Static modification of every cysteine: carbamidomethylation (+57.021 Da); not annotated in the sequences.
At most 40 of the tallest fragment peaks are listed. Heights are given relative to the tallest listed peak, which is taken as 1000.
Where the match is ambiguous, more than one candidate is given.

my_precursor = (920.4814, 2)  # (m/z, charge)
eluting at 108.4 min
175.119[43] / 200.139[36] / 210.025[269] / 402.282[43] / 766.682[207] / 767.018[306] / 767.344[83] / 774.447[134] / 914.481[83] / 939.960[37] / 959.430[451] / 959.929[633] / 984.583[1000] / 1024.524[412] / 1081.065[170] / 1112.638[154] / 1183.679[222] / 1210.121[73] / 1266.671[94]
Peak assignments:
175.119: y1
402.282: y3
774.447: y7
984.583: y9
1112.638: y10
1183.679: y11
Ranked matches: {"DGLQNEAQPISVADKVR": "strong, 90%"}
Theoretical neutral mass: 1838.9486 Da
Precursor mass error: -0.2 ppm
Bonds covered: 6 of 16
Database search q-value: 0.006
Source protein: hydroxymethylglutaryl-CoA lyase (mvaB, Q88H25)
Protein positions: 16-32
Organism: Pseudomonas putida
Measured neutral mass: 1838.948 Da

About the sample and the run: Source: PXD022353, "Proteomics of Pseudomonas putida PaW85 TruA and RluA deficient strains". Species sampled: Pseudomonas putida KT2440. Cells grown in M9 glucose + casamino acids to mid-log (OD580 ~1.0); whole-cell proteome trypsin digested; label-free LC-MS/MS on Agilent 1200 nanoLC with LTQ Orbitrap XL; MaxQuant/Perseus quantification. Recorded for this sample: strain: PaW85 (KT2440 isogenic); material: whole cells; genotype: truA deletion; medium: M9 glucose + casamino acids; time: mid-log phase. enzyme=trypsin. Mass spectrometer: LTQ Orbitrap XL.